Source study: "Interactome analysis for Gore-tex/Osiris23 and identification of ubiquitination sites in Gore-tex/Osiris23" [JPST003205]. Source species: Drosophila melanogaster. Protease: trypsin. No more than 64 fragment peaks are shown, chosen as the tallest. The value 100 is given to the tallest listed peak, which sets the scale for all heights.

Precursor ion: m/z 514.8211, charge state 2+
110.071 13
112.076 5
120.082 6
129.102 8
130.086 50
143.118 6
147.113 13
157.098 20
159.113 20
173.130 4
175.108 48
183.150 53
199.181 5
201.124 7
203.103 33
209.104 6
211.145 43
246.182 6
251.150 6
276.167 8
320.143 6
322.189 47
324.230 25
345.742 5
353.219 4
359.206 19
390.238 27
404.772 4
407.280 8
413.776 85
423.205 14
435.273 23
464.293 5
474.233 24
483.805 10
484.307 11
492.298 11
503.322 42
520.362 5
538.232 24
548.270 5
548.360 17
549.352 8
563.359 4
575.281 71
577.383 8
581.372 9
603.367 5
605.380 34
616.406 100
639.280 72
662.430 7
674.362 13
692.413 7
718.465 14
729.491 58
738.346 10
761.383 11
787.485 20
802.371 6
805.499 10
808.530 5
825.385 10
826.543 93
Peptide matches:
  TTPLLIGSVK | 0.99
Calculated mass: 1027.6277 Da; Cleavages seen: 8 of 9; Neutral mass: 1027.628 Da
Marked peaks:
ion	m/z
y1	147.113
y2	246.182
y4	390.238
y5	503.322
y6	616.406
y7	729.491
y8	826.543
y8^2	413.776
y9^2	464.293
b2	203.103
y1-H2O	129.102
y1-NH3	130.086
y8-H2O	808.530
y8-H2O^2	404.772
a2	175.108
int. PL-CO	183.150
int. PL	211.145
int. PLL	324.230
int. PLLIGS	581.372